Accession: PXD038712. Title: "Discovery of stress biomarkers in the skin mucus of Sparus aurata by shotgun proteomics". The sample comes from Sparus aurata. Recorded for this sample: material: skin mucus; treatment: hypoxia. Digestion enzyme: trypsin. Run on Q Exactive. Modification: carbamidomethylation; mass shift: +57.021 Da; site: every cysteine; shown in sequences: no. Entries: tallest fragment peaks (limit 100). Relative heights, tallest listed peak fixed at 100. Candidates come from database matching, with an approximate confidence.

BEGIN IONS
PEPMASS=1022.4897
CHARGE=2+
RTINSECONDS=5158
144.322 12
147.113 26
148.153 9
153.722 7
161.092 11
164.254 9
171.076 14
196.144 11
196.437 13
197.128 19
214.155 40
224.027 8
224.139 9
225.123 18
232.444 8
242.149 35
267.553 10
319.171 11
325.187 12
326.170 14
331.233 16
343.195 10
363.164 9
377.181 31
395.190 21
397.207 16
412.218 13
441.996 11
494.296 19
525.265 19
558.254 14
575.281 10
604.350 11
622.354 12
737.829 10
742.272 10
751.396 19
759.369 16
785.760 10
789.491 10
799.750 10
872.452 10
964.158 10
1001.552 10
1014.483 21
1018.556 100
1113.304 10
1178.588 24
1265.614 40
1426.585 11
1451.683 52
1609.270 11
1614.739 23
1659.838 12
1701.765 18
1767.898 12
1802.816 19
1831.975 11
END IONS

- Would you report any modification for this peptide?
  No reportable modification.

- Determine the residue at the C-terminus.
  The residue is lysine (K).

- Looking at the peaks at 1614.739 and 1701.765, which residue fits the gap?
  The spacing of 87.026 matches serine (S), whose residue mass is 87.032.

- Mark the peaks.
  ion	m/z
y1+	147.11
a2+	214.16
b2-H2O+	224.14
b2-NH3+	225.12
b2+	242.15
b3-H2O+	325.19
b3-NH3+	326.17
y3+	331.23
b3+	343.20
int QYA	363.16
int PGLE	397.21
b4-H2O+	412.22
y4+	494.30
int PGLEQ	525.27
b5-H2O+	575.28
y5+	622.35
y6+	751.40
y9+	1018.56
y10+	1178.59
y11+	1265.61
y13+	1451.68
y14+	1614.74
y15+	1701.77
y16+	1802.82

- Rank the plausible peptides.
  QLTSYGESCPGLEQYAIK
Probability: 99%

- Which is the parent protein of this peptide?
  T-complex protein 1 subunit theta (CCT8, A0A671WRU4), residues 422 to 439.

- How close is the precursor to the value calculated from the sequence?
  The m/z should be 1022.4882 in theory, so the error is +1.4 ppm.

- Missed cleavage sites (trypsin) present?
  Zero.

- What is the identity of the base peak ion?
  The peak at m/z 1018.556 is assigned to y9+, which represents the last 9 residues (PGLEQYAIK), charge 1+.